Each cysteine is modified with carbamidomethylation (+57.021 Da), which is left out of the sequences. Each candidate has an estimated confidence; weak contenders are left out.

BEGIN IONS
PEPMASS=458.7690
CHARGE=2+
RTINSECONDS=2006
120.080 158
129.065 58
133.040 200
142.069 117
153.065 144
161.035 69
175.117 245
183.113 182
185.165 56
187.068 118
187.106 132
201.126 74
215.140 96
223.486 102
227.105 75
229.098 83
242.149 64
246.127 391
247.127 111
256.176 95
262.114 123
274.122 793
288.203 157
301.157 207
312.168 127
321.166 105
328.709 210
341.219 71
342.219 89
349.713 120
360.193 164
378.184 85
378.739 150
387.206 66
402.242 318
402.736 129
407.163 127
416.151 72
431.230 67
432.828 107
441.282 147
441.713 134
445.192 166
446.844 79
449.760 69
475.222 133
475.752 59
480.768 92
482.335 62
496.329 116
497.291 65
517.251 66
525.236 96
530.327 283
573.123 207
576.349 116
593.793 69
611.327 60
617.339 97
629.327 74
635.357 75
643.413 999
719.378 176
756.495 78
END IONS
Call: CLLEILR
Posterior probability: 99%
Mods: only the fixed ones | Precursor error: +2.5 ppm | Explained intensity: 36% | Protein's organism: Homo sapiens | Order taken from the database: E4-I5
Fragment matches: a1 at 133.04, y1 at 175.12, a2 at 246.13, b2 at 274.12, y2 at 288.20, b3 at 387.21, parent-H2O 2+ at 449.76, y4 at 530.33, b5-H2O at 611.33, b5 at 629.33, y5 at 643.41, y6 at 756.50

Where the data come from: The sample under study is from Homo sapiens. Recorded for this sample: strain: HepaRG; material: differentiated HepaRG cells; genotype: vector control. Cleavage enzyme: trypsin. Data were collected on 6550 iFunnel Q-TOF LC/MS.